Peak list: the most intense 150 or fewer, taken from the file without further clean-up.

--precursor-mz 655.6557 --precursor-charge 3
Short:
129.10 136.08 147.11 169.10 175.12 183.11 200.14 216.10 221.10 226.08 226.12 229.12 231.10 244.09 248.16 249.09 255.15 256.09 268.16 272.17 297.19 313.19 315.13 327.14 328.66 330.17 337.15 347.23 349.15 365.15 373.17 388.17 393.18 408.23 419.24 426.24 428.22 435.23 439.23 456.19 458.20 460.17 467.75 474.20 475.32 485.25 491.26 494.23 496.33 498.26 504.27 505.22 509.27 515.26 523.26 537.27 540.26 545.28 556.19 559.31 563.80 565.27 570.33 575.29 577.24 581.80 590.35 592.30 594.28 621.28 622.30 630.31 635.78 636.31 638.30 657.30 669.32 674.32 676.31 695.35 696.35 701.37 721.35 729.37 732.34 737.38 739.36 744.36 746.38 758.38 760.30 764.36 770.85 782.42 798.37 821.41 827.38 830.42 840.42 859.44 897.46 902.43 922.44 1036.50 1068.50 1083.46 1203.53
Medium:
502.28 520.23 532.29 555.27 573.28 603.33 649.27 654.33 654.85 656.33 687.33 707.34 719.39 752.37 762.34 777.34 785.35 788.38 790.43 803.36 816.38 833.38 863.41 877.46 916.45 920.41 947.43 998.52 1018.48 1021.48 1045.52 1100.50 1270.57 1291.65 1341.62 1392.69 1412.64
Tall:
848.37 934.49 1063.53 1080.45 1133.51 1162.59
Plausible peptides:
  M[Oxidation]TGPAVTEVEGSAEDKVTK | 99%
Mods: oxidation on M1
Mass error: +2.3 ppm
Explained intensity: 37%
Cleavages seen: 16 of 18
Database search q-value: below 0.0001
Taxon: Toxoplasma gondii
Stretches of unproven order: M1-T2, P4-A5
Ions assigned: 129.10 is y1-18; 147.11 is y1; 216.10 is int. GSA; 221.10 is a2; 226.12 is int. GPA; 248.16 is y2; 249.09 is b2; 330.17 is int. VTE; 347.23 is y3; 373.17 is int. EDK; 439.23 is y8^2; 456.19 is b5-18; 467.75 is y9^2; 474.20 is b5; 475.32 is y4; 498.26 is int. PAVTE; 509.27 is b6-64; 523.26 is y10-18^2; 545.28 is a6; 555.27 is b6-18; 573.28 is b6; 581.80 is y11^2; 590.35 is y5; 674.32 is b7; 719.39 is y6; 737.38 is y14-18^2; 739.36 is b8-64; 746.38 is y14^2; 785.35 is b8-18; 790.43 is y7; 803.36 is b8; 821.41 is y16-18^2; 830.42 is y16^2; 859.44 is y8-18; 877.46 is y8; 902.43 is b9; 934.49 is y9; 1045.52 is y10-18; 1063.53 is y10; 1162.59 is y11; 1291.65 is y12; 1392.69 is y13

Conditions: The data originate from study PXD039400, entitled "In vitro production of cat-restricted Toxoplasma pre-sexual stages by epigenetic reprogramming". The study's record names Homo sapiens and Toxoplasma gondii RH. Experimental condition: strain: RH AP2XII-1 mAID / AP2XI-2 mAID; material: infected human foreskin fibroblast cells; genotype: AP2XII-1 and AP2XI-2 conditional double knockdown (auxin-inducible degron); treatment: indole-3-acetic acid (AP2 depletion); time: 48 h; medium: DMEM with 10% fetal bovine serum. The protease used was trypsin. Recorded on Q Exactive HF.